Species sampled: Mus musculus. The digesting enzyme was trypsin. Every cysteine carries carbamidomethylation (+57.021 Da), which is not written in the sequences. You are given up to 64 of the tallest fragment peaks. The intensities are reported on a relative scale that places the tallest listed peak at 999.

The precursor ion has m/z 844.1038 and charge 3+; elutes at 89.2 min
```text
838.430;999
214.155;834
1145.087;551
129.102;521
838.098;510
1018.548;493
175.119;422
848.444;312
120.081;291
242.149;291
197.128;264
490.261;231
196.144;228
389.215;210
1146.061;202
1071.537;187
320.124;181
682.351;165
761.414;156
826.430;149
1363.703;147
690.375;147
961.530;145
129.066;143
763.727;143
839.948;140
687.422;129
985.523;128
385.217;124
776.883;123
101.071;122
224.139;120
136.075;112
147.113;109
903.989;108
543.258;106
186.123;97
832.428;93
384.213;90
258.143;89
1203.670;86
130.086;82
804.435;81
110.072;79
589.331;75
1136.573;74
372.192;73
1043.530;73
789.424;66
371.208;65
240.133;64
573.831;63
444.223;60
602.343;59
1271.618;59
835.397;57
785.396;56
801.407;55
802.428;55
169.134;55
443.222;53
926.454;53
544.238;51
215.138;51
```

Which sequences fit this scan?
QIFGDYKTTICGKGLSATVTGGQK (almost certain)

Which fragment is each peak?
147.113 (y1); 490.261 (y5); 589.331 (y6); 690.375 (y7); 761.414 (y8); 848.444 (y9); 961.530 (y10); 1018.548 (y11); 573.831 (y12++); 1203.670 (y13); 602.343 (y13++); 1363.703 (y14); 682.351 (y14++); 789.424 (y16++); 839.948 (y17++); 903.989 (y18++); 985.523 (y19++); 1145.087 (y22++); 763.727 (y22+++); 242.149 (b2); 389.215 (b3); 785.396 (b14++); 1071.537 (b20++); 129.102 (y1-H2O); 130.086 (y1-NH3); 258.143 (y2-NH3); 1136.573 (y22-NH3++); 224.139 (b2-H2O); 371.208 (b3-H2O); 372.192 (b3-NH3); 543.258 (b5-H2O); 544.238 (b5-NH3); 835.397 (b7-NH3); 776.883 (b14-NH3++); 101.071 (a1); 214.155 (a2); 838.098 (parent-H2O+++); 838.430 (parent-NH3+++); 186.123 (internal GK); 197.128 (internal TI-H2O); 215.138 (internal TI); 320.124 (internal FGD); 120.081 (imm(F)); 136.075 (imm(Y))